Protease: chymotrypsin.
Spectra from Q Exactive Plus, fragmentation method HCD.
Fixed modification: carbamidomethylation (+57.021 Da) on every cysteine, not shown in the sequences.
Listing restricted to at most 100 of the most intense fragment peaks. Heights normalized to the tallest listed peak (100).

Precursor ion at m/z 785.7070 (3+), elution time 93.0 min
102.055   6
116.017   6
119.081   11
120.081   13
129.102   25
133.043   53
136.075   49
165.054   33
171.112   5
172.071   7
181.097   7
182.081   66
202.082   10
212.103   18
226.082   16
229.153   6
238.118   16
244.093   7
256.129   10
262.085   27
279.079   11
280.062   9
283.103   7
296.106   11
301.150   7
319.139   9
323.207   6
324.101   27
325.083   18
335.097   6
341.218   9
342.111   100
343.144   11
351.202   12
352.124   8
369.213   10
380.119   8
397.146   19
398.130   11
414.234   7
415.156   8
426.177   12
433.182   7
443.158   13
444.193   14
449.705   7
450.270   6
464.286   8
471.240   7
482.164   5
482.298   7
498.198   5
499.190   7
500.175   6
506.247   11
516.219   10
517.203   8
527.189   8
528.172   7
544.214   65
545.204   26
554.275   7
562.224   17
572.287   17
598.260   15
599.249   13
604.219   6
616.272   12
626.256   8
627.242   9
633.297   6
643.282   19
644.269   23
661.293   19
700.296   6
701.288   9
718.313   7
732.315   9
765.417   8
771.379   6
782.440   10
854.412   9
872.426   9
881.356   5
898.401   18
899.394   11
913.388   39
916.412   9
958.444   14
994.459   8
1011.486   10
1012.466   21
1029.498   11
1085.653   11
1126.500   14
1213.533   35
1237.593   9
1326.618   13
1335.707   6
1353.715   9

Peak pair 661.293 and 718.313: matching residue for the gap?
Peak-to-peak difference 57.020; matches glycine (G), residue mass 57.021.

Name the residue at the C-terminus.
That is tyrosine (Y).

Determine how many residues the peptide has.
Length: 21 residues.

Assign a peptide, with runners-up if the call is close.
1. ENGNFVGPTIISNVKPNMTCY [99%]

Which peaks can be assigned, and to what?
y1 +Y: 182.081
y2 +C: 342.111
y3 +T: 443.158
y7: 913.388
y8 +V: 1012.466
y9 +N: 1126.500
y10 +S: 1213.533
y11 +I: 1326.618
b2 +EN: 244.093
b4 +GN: 415.156
b5 +F: 562.224
b6 +V: 661.293
b7 +G: 718.313
b9 +PT: 916.412
b10 +I: 1029.498
y2-H2O: 324.101
y10-H2O 2+: 598.260
b2-H2O: 226.082
b3-H2O: 283.103
b4-H2O: 397.146
b4-NH3: 398.130
b5-H2O: 544.214
b6-H2O: 643.282
b6-NH3: 644.269
b7-NH3: 701.288
b9-H2O: 898.401
b9-NH3: 899.394
b10-H2O: 1011.486
a1: 102.055
a6: 633.297
int NG: 172.071
int SN: 202.082
int PN: 212.103
int GPT-H2O: 238.118
int GPT: 256.129
int TC: 262.085
int SNV: 301.150
int GNF: 319.139
int PNM: 343.144
int GPTI: 369.213
int ISNV: 414.234
int NGNF: 433.182
int PNMT: 444.193
int KPNM: 471.240
int PNMTC: 604.219
immonium F: 120.081
immonium C(cam): 133.043
immonium Y: 136.075

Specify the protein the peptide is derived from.
Methylmalonate-semialdehyde/malonate-semialdehyde dehydrogenase [acylating], mitochondrial (ALDH6A1, Q02252), residues 394 to 414.

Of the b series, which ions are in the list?
b2, b4, b5, b6, b7, b9 and b10.